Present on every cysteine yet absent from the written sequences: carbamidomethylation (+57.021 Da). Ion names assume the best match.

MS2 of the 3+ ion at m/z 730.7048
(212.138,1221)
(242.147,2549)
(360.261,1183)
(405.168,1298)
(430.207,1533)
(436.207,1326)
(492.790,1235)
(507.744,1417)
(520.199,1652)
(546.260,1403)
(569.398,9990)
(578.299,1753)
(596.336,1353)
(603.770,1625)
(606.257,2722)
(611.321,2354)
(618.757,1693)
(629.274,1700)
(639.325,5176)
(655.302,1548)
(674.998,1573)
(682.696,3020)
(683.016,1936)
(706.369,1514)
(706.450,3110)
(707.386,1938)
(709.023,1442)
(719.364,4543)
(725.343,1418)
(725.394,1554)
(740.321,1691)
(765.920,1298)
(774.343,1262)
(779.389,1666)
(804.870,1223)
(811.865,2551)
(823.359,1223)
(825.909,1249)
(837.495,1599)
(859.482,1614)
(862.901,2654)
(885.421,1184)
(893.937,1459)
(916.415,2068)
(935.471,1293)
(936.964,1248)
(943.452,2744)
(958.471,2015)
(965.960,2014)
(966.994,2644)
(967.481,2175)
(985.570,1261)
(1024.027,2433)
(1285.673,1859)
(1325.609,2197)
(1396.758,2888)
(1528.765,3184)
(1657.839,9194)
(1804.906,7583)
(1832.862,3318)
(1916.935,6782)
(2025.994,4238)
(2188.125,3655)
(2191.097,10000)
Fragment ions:
- 430.207: internal DKW
- 492.790: y8++
- 520.199: internal QFED
- 546.260: b9++
- 569.398: y5+
- 603.770: b10++
- 706.450: y6+
- 707.386: y11++
- 837.495: y7+
- 893.937: y14-H2O++
- 916.415: b15++
- 958.471: y15-NH3++
- 965.960: b16++
- 966.994: y15++
- 1285.673: y10+
- 1396.758: y11-NH3+
- 1657.839: y13+
- 1804.906: y14+
- 2025.994: b17-H2O+
Peptide candidates:
1. GSLQFEDKWDFMHPIVLK (prob. 99%)
Modified residues: none | Monoisotopic mass: 2189.0979 Da | Explained intensity: 37% | Bond coverage: 12 of 17 | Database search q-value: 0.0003 | Species: Mus musculus | Order taken from the database: G1-L3, E6-D7, P14-I15, L17-K18

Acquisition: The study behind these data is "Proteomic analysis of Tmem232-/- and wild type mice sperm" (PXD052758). Species: Mus musculus. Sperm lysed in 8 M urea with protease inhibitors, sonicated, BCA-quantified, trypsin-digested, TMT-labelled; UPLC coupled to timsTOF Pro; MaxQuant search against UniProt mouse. The sample: material: sperm from caudal epididymis; time: 8 weeks old; multiplexed genotypes: Tmem232 knockout and wild type. For digestion, trypsin was used. MS instrument: timsTOF Pro. Processing: isotope clusters collapsed and converted to charge 1; other peaks left as measured.